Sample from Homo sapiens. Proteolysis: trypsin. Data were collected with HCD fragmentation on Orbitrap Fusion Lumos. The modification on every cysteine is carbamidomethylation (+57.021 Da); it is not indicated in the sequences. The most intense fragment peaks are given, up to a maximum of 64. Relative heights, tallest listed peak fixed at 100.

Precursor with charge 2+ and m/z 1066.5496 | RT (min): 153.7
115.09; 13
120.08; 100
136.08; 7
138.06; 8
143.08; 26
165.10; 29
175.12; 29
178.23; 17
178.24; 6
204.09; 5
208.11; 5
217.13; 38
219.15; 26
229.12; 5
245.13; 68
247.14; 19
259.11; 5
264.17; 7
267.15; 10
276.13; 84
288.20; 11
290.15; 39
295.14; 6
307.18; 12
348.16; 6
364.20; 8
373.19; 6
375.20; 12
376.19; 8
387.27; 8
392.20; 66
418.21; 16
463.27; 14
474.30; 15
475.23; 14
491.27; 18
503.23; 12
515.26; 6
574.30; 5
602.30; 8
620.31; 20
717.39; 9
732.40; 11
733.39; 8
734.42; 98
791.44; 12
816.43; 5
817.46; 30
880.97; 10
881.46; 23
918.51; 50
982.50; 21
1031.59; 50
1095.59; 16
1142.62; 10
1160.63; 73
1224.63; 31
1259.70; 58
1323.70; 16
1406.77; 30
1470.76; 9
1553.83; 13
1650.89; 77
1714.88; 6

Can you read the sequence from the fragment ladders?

Charge 2+ and m/z 1066.5496 put the neutral mass of the precursor at 2131.085 Da.

y ladder from the C-terminus, baseline water + proton = 19.018:
y1 175.12: +156.10 = R
y2 288.20: +113.08 = L/I
y3 387.27: +99.07 = V
y4 474.30: +87.03 = S
y6 734.42: +260.12 = a mass that would fit L/I + M(+15.99), or P + Y
y7 881.46: +147.04 = M(+15.99)
y8 982.50: +101.04 = T
y9 1095.59: +113.09 = L/I
y10 1224.63: +129.04 = E
y11 1323.70: +99.07 = V
y12 1470.76: +147.06 = F
y14 1714.88: +244.12 = a mass that would fit F + P, or L/I + M
How far from the last y ion to MH+? 417.21 = an unresolved gap

Take a proton (1.007) as the start and read the b series from the N-terminus:
b(n) 143.08: +142.07 = tentatively A + A
b(n) 290.15: +147.07 = F
b(n) 418.21: +128.06 = Q
b(n) 515.26: +97.05 = P

From b 515.26, y 1470.76 and the neutral mass: 147.08 = F

These steps get as far as [142.07 Da]FQPFFVELTM[Oxidation][260.12 Da]SVLR, leaving the gaps open. Each L may be isoleucine.

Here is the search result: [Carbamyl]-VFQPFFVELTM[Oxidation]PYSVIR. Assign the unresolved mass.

142.07: [Carbamyl]-V, 142.074 by calculation
260.12: PY, 260.116 by calculation
Calculated mass 2131.081 Da; observed 2131.085 Da.

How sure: 90%
Ions assigned: 115.09 -> a1; 120.08 -> imm. F; 136.08 -> imm. Y; 143.08 -> b1; 175.12 -> y1; 288.20 -> y2; 290.15 -> b2; 348.16 -> internal PYS; 373.19 -> internal FQP; 376.19 -> internal FVE; 387.27 -> y3; 392.20 -> internal PFF; 418.21 -> b3; 474.30 -> y4; 491.27 -> internal PFFV; 515.26 -> b4; 620.31 -> internal PFFVE; 717.39 -> y6-NH3; 733.39 -> internal PFFVEL; 734.42 -> y6; 817.46 -> y7-CH4SO; 881.46 -> y7; 918.51 -> y8-CH4SO; 982.50 -> y8; 1031.59 -> y9-CH4SO; 1095.59 -> y9; 1160.63 -> y10-CH4SO; 1224.63 -> y10; 1259.70 -> y11-CH4SO; 1323.70 -> y11; 1406.77 -> y12-CH4SO; 1470.76 -> y12; 1553.83 -> y13-CH4SO; 1650.89 -> y14-CH4SO; 1714.88 -> y14